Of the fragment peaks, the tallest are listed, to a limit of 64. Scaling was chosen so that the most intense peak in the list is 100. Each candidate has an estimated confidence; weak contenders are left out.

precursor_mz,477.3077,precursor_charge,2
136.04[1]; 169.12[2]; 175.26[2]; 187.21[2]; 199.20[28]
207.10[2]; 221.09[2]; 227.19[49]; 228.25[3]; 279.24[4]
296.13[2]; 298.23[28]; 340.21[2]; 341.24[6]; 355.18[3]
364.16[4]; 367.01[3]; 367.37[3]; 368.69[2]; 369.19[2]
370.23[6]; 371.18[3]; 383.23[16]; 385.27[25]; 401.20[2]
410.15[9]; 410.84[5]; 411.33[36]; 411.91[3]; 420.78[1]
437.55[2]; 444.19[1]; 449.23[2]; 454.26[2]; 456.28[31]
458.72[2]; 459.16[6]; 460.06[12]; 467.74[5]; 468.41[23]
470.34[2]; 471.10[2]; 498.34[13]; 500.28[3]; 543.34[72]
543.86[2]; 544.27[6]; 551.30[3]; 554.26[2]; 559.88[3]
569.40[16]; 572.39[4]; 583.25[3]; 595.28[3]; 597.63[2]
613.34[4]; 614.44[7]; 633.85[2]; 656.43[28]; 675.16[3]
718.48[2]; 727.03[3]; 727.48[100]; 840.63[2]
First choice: LLALSAPLR 98%
Modifications: none
Error: -6.4 ppm
Cleavages seen: 5 of 8
Protein's organism: Prymnesium parvum
Precursor neutral mass: 952.601 Da
Peak assignments:
136.04[1] (none); 169.12[2] (none); 175.26[2] (none); 187.21[2] (none); 199.20[28] (a2)
207.10[2] (none); 221.09[2] (none); 227.19[49] (b2); 228.25[3] (none); 279.24[4] (none)
296.13[2] (none); 298.23[28] (b3); 340.21[2] (none); 341.24[6] (none); 355.18[3] (none)
364.16[4] (none); 367.01[3] (none); 367.37[3] (none); 368.69[2] (none); 369.19[2] (none)
370.23[6] (none); 371.18[3] (none); 383.23[16] (a4); 385.27[25] (y3); 401.20[2] (none)
410.15[9] (none); 410.84[5] (none); 411.33[36] (b4); 411.91[3] (none); 420.78[1] (none)
437.55[2] (none); 444.19[1] (none); 449.23[2] (none); 454.26[2] (none); 456.28[31] (y4)
458.72[2] (none); 459.16[6] (none); 460.06[12] (none); 467.74[5] (none); 468.41[23] (prec-H2O^2+)
470.34[2] (none); 471.10[2] (none); 498.34[13] (b5); 500.28[3] (none); 543.34[72] (y5)
543.86[2] (none); 544.27[6] (none); 551.30[3] (b6-H2O); 554.26[2] (none); 559.88[3] (none)
569.40[16] (b6); 572.39[4] (none); 583.25[3] (none); 595.28[3] (none); 597.63[2] (none)
613.34[4] (none); 614.44[7] (none); 633.85[2] (none); 656.43[28] (y6); 675.16[3] (none)
718.48[2] (none); 727.03[3] (none); 727.48[100] (y7); 840.63[2] (none)

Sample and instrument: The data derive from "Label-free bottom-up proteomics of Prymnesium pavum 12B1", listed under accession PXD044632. The sample comes from Prymnesium parvum. The sample: strain: 12B1; material: lyophilized cell pellet; extract: tryptic peptides (urea/SDS lysate). Digest: trypsin. Instrument: Orbitrap Fusion (fragmentation by CID). Fragment m/z values are accurate only to about 0.5.